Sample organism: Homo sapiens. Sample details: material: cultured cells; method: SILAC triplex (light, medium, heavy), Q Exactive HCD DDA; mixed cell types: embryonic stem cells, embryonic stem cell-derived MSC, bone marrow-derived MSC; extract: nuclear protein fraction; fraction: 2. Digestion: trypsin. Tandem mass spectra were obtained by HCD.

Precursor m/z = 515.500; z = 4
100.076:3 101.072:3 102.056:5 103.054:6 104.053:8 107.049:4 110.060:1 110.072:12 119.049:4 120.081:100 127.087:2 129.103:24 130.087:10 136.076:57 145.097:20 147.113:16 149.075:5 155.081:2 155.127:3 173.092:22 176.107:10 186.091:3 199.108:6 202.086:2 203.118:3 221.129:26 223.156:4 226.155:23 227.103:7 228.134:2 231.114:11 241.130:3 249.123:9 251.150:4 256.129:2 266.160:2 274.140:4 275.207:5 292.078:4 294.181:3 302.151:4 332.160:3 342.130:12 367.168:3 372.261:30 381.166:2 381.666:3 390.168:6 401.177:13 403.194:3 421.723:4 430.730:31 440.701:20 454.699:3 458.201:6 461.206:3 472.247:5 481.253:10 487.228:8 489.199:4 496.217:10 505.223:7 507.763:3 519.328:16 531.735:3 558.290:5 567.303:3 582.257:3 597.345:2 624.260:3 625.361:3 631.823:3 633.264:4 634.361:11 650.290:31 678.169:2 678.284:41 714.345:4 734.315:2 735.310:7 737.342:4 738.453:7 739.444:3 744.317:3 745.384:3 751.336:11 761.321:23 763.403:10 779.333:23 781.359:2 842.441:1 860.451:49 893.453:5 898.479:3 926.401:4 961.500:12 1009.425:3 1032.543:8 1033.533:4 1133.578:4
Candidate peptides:
#1 REDGGYTFTATPEDFPKK - 99%
Theoretical neutral mass: 2057.9694 Da; Source protein: Transducin beta-like protein 2 (TBL2, Q9Y4P3); Organism: Homo sapiens
Peak assignments: Imm-F at 120.08, Imm-Y at 136.08, y7+ at 860.45, b6+ at 678.28, y7++ at 430.73, a6+ at 650.29, y3+ at 372.26, internal TF-CO at 221.13, y1-H2O+ at 129.10, b7+ at 779.33, b7-H2O+ at 761.32, internal PK at 226.16, internal TA at 173.09, internal TA-CO at 145.10, y1+ at 147.11, y4+ at 519.33, b3+ at 401.18, y8+ at 961.50, internal PED at 342.13, internal TF-H2O at 231.11, y5+ at 634.36, a7+ at 751.34, y1-NH3+ at 130.09, y6+ at 763.40, y8++ at 481.25, internal TF at 249.12, y9+ at 1032.54, internal PE at 227.10, b9-H2O++ at 505.22, internal TP at 199.11, b4+ at 458.20, b7++ at 390.17, y2+ at 275.21, Imm-E at 102.06, y8-H2O++ at 472.25, y10-H2O++ at 558.29, b8+ at 926.40, y10+ at 1133.58, internal PEDFPK at 714.35, internal PEDF at 489.20, internal TAT at 274.14, y7-H2O++ at 421.72, y9-H2O++ at 507.76, y6-H2O+ at 745.38, b9-H2O+ at 1009.43, b8-H2O++ at 454.70, y11-H2O++ at 631.82, y10++ at 567.30, b7-H2O++ at 381.17, internal TA-H2O at 155.08, internal TAT-H2O at 256.13, y7-H2O+ at 842.44